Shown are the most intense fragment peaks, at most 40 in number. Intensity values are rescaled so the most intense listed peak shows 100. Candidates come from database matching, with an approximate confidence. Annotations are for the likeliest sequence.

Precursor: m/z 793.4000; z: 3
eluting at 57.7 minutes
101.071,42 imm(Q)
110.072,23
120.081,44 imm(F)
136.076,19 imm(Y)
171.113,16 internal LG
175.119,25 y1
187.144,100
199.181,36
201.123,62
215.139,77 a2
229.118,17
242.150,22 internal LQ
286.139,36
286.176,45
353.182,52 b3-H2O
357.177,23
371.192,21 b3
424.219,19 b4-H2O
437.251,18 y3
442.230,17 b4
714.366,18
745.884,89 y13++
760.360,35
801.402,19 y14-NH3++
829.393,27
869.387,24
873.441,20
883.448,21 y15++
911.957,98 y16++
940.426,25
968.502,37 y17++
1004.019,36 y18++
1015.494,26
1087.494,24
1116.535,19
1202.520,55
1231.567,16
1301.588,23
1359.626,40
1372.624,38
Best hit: ELQALGFQPGPITDTTRDVYR via the M+1 peak - high
Modified residues: none
Calculated monoisotopic mass: 2376.2074 Da
Share of listed intensity explained: 48%
Backbone bonds with an ion: 7 of 20
Protein match: LEM domain-containing protein 2 (LEMD2, Q8NC56)
Residues: 12-32
Protein's organism: Homo sapiens
Measured neutral mass: 2377.178 Da (M+1 peak)

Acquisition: The sample is from Homo sapiens. Recorded for this sample: strain: HEK293; material: cells; extract: total proteome; method: SILAC labelling; fraction: 10. Proteolytic enzyme: trypsin. Dissociation method: HCD.